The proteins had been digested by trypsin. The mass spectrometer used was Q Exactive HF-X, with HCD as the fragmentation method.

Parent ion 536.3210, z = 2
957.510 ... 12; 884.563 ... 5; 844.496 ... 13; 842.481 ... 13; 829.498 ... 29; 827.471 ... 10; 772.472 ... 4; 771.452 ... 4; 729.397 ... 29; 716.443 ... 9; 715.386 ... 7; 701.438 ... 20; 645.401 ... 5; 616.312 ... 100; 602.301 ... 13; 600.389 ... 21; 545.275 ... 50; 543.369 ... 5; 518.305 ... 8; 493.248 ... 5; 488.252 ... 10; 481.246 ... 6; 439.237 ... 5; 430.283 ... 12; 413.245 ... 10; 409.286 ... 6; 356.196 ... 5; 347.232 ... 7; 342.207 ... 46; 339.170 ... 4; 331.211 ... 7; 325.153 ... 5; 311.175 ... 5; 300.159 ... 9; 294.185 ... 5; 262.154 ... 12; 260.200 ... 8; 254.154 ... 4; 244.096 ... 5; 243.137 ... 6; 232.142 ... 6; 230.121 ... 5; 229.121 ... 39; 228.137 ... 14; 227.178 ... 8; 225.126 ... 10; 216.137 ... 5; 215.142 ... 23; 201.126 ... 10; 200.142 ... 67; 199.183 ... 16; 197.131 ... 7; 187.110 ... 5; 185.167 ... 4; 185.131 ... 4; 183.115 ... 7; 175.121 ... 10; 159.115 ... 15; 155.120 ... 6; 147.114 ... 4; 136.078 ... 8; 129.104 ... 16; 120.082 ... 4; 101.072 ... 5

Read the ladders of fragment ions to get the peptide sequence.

Precursor neutral mass is 1070.627 Da (m/z 536.3210, charge state 2+).

Here is the y series, read from the C-terminus and starting from water plus a proton (19.018):
y1 175.121: +156.103 = R
y2 232.142: +57.021 = G
y3 331.211: +99.069 = V
y4 430.283: +99.072 = V
y5 543.369: +113.086 = L/I
y6 600.389: +57.020 = G
y7 701.438: +101.049 = T
y8 772.472: +71.034 = A
y9 829.498: +57.026 = G
Intact peptide (MH+) less the final y ion: 242.14 = maybe E + L/I, or K + N; order not shown

The b ladder begins at 1.007 (a proton) and is read from the N-terminus:
b2 243.137: +242.130 = maybe E + L/I, or K + N; order not shown
b3 300.159: +57.022 = G

Reading, N- to C-terminus: <gap 242.130>GATGLVVGR (unresolved stretches are given as masses). L stands for leucine or isoleucine, which have the same mass.

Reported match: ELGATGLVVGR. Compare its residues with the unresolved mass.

EL weighs 242.127, for the gap of 242.130.
Whole peptide: calculated 1070.608 Da, measured 1070.627.

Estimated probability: 99%
Matched peaks: 175.121: y1 | 215.142: a2 | 225.126: b2-H2O | 232.142: y2 | 243.137: b2 | 300.159: b3 | 331.211: y3 | 430.283: y4 | 543.369: y5 | 600.389: y6 | 701.438: y7 | 772.472: y8 | 829.498: y9
Probably co-isolated: IDLIAGPESR (2+, m/z 535.80): 229.121: b2 | 262.154: y2 | 342.207: b3 | 488.252: y4 | 545.275: y5 | 616.312: y6 | 729.397: y7 | 842.481: y8 | 957.510: y9